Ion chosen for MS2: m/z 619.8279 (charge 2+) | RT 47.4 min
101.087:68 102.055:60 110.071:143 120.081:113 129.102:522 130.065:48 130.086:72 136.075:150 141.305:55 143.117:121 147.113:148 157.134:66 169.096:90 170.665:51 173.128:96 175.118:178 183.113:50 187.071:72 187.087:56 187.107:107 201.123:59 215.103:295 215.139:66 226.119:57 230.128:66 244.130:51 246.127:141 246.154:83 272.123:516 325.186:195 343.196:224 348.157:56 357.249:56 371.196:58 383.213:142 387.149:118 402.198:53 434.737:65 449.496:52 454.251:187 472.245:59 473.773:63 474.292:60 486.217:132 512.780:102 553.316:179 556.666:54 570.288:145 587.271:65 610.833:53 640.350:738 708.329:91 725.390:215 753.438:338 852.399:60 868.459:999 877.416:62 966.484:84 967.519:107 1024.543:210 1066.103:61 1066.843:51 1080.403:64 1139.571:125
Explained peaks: 175.12 is y(1) +R; 246.15 is y(2) +A; 383.21 is y(3) +H; 454.25 is y(4) +A; 553.32 is y(5) +V; 640.35 is y(6) +S; 753.44 is y(7) +I; 868.46 is y(8) +D; 434.74 is y(8)²⁺; 967.52 is y(9) +V; 1024.54 is y(10) +G; 512.78 is y(10)²⁺; 1139.57 is y(11) +D; 570.29 is y(11)²⁺; 215.10 is b(2) +VD; 272.12 is b(3) +G; 371.20 is b(4) +V; 486.22 is b(5) +D; 187.11 is a(2); 244.13 is a(3); 343.20 is a(4); 610.83 is precursor-H2O²⁺; 173.13 is IS-CO internal; 183.11 is IS-H2O internal; 201.12 is IS internal; 387.15 is DGVD internal; 110.07 is immonium H
Proposed sequence: VDGVDISVAHAR (0.99)
Mods: none
Molecular formula: C52H87N17O18
Monoisotopic mass: 1237.6415 Da
Explained intensity: 62%
Cleavages seen: 11 of 11
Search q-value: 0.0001
Precursor neutral mass: 1237.641 Da
Residues the ladder does not order: none

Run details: Sampled organism(s): Marchantia polymorpha. The study compares Marchantia polymorpha knock-down mutants of the FERONIA homolog (Mpfer-1) and the MARIS homolog (Mpmri-1) with wild-type Tak-1 and Tak-2 by transcriptomics and proteomics. It asks how these cell wall integrity components regulate defense and abscisic acid responses. The proteins had been digested by trypsin. Peptides were fragmented with HCD and the spectra were recorded on Q Exactive Plus.